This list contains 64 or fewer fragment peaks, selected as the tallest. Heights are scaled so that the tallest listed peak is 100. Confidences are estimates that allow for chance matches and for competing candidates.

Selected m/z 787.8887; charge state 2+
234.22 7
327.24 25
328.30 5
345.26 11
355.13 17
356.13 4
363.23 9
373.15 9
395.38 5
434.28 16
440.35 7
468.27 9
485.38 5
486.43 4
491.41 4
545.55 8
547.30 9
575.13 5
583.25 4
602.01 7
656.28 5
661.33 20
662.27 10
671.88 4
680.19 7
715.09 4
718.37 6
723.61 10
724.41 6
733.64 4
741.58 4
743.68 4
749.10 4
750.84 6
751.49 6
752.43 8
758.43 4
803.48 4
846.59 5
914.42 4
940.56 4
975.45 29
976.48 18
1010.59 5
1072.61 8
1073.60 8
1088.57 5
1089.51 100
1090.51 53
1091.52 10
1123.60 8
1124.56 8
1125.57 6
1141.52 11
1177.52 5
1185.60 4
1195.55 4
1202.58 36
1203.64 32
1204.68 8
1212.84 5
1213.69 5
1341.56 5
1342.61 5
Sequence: ESGVINE[+57.0215]QNLAESK
Probability correct: 0.35
Could also be: ESGVINE[+57.0215]QNIAESK - 0.35; another sequence or form - 0.30
Leucine and isoleucine cannot be told apart here.
Peak identities for the leading candidate: [(234.22, "y2"), (363.23, "y3"), (434.28, "y4"), (547.30, "y5"), (661.33, "y6"), (395.38, "y7++"), (975.45, "y8"), (1089.51, "y9"), (1202.58, "y10"), (723.61, "y13++"), (373.15, "b4"), (914.42, "b8"), (1141.52, "b10"), (1185.60, "y10-NH3"), (355.13, "b4-H2O"), (468.27, "b5-H2O"), (583.25, "b6-NH3"), (1123.60, "b10-H2O"), (1195.55, "b11-NH3"), (758.43, "a7"), (345.26, "a4 or y3-H2O"), (662.27, "y6 M+1"), (976.48, "y8 M+1"), (1090.51, "y9 M+1"), (1203.64, "y10 M+1")]

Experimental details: This one is from Arabidopsis thaliana. The sample: strain: Col-0; material: whole seedlings; genotype: wild type; treatment: GFP-Trap pull-down; time: 2 weeks; medium: half-strength MS agar; extract: GFP-Trap co-immunoprecipitate, in-gel trypsin digest. The enzyme used for digestion was trypsin. Acquisition: CID on LTQ Orbitrap Velos. The fragment scans are low resolution (about ±0.5 m/z).